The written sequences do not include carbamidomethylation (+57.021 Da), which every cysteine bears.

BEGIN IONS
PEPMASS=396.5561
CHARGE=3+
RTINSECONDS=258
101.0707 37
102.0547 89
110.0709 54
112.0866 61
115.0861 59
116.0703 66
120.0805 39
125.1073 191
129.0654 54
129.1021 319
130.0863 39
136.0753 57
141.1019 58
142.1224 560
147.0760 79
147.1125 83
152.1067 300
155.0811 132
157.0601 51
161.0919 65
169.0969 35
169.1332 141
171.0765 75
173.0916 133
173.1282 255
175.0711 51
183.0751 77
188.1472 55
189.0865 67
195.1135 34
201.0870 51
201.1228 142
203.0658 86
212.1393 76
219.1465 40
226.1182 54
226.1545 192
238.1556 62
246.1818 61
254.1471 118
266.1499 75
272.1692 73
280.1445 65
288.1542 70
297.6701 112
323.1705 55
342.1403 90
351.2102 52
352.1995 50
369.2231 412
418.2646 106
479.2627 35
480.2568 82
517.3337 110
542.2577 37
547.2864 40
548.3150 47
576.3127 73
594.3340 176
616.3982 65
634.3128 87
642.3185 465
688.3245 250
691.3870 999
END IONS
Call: EAAPKPPQPPR (near certain, 99%)
Mods: none
Elemental formula: C53H86N16O15
Share of listed intensity explained: 31%
Backbone bonds with an ion: 5 of 10
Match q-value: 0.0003
Measured neutral mass: 1186.646 Da
Ions assigned:
272.1692,y2
369.2231,y3
201.0870,b2
594.3340,b6
297.6701,b6++
691.3870,b7
352.1995,y3-NH3
480.2568,y4-NH3
183.0751,b2-H2O
479.2627,b5-H2O
576.3127,b6-H2O
102.0547,a1
173.0916,a2
101.0707,imm. Q
112.0866,imm. R-NH3

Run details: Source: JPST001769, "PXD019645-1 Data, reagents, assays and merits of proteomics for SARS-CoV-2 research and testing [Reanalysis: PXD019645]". The peptides result from digestion with trypsin. MS used: Orbitrap Fusion Lumos.